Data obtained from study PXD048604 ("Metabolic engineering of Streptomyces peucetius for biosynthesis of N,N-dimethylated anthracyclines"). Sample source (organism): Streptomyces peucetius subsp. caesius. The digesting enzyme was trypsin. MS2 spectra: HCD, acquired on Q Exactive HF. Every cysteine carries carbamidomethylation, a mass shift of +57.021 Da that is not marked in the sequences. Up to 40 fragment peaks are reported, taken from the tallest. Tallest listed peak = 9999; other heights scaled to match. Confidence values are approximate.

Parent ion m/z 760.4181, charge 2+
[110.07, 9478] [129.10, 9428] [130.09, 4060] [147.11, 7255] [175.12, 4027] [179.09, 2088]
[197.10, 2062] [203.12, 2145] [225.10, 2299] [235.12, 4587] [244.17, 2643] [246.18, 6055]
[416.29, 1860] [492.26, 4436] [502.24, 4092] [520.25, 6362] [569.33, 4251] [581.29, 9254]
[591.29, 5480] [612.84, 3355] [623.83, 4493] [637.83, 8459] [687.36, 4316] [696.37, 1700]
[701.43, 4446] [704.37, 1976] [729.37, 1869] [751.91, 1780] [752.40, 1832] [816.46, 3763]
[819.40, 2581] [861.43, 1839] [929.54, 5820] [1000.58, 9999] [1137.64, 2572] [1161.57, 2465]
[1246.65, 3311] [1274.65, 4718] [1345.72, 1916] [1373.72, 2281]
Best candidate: (-17.03)-QAISHAIDREGIVK [very high, 99%]
Modifications: cyclisation to pyroglutamate on the N-terminus; Molecular formula: C66H110N20O21; Precursor error: +4.1 ppm; Explained intensity: 83%; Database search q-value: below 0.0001; Precursor neutral mass: 1518.822 Da; Residues whose order the peaks leave open: Q1-I3, R9-E10
Ions assigned: 1000.58 [y9] | 110.07 [imm(H)] | 129.10 [y1-H2O] | 581.29 [b11^2] | 637.83 [b12^2] | 147.11 [y1] | 520.25 [b5] | 246.18 [y2] | 929.54 [y8] | 591.29 [b6] | 1274.65 [b12] | 701.43 [y6] | 492.26 [a5] | 687.36 [b13^2] | 569.33 [y10^2] | 502.24 [b5-H2O] | 130.09 [y1-NH3] | 816.46 [y7] | 612.84 [y11^2] | 1246.65 [a12] | 819.40 [b8] | 1137.64 [y10] | 1161.57 [b11] | 225.10 [internal SH] | 1373.72 [b13] | 197.10 [internal SH-CO] | 704.37 [b7] | 1345.72 [a13] | 416.29 [y4]